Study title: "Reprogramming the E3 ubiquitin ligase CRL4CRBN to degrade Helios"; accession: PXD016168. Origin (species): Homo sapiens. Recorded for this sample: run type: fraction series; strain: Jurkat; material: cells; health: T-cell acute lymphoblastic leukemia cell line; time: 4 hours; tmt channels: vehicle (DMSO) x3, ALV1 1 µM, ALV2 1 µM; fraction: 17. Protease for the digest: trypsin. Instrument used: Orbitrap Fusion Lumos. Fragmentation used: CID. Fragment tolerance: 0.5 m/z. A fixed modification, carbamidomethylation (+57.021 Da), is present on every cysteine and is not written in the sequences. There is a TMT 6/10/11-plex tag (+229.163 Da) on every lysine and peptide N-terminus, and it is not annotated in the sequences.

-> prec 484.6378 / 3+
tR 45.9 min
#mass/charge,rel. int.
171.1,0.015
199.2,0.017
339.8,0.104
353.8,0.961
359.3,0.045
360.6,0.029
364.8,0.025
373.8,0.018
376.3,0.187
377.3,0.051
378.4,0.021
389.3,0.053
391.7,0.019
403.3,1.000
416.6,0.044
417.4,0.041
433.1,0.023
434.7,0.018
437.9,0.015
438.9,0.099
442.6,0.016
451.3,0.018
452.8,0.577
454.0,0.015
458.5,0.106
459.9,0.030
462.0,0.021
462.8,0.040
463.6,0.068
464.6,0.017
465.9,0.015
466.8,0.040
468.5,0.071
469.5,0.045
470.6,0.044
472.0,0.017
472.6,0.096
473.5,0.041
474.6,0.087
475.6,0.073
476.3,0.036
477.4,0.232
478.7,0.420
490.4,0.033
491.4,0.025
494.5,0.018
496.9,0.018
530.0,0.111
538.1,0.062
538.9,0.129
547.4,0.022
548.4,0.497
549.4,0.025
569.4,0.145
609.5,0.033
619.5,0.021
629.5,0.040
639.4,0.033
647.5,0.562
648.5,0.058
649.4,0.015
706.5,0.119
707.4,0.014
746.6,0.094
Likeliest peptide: EPLHVVATK [0.99]
Theoretical neutral mass: 1450.8913 Da; Error: +0.2 ppm; Intensity explained: 73%; Observed mass: 1450.892 Da; Stretches of unproven order: P2-L3
Annotated peaks: 353.8 = b4++, 376.3 = y1, 377.3 = y1 13C, 403.3 = b5++, 452.8 = b6++, 477.4 = y2, 478.7 = precursor-H2O+++, 530.0 = b8-H2O++, 547.4 = y8++, 548.4 = y3, 549.4 = y3 13C, 569.4 = b3, 629.5 = y4-H2O, 647.5 = y4, 648.5 = y4 13C, 706.5 = b4, 707.4 = b4 13C, 746.6 = y5